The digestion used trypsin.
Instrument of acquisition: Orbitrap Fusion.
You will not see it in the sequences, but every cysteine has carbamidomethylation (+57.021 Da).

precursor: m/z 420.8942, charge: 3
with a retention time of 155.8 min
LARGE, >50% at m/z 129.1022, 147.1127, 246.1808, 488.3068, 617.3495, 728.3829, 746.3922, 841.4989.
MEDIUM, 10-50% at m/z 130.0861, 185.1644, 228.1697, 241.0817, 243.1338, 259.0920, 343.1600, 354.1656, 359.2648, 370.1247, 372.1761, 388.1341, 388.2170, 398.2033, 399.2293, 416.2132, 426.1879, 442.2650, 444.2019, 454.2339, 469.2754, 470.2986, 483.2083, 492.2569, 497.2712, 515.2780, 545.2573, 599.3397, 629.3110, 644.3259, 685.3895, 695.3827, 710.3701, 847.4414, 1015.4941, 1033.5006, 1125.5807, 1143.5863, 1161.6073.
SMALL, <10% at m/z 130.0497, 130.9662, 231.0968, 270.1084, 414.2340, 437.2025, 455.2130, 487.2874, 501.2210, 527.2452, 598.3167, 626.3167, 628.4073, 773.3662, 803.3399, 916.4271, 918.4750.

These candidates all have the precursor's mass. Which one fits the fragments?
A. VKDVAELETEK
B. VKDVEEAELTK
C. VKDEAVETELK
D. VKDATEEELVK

D, that is, VKDATEEELVK. Ion types: b and y; matched: 6 for A, 6 for B, 5 for C and 16 for D.

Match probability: 99%
Explained peaks:
617.3495  y5
129.1022  y1-H2O
147.1127  y1
246.1808  y2
488.3068  y4
746.3922  y6
728.3829  y6-H2O
599.3397  y5-H2O
359.2648  y3
130.0861  y1-NH3
1161.6073  y10
259.0920  internal-EE
497.2712  b5-H2O
372.1761  internal-EEL
470.2986  y4-H2O
1143.5863  y10-H2O
241.0817  internal-EE-H2O
1033.5006  y9
370.1247  internal-EEE-H2O
354.1656  internal-EEL-H2O
243.1338  internal-EL
228.1697  b2
1015.4941  b9
644.3259  b6
388.1341  internal-EEE
515.2780  b5
416.2132  internal-KDAT
847.4414  y7
501.2210  internal-EEEL
918.4750  y8
626.3167  b6-H2O
487.2874  a5
414.2340  b4
231.0968  internal-TE
773.3662  b7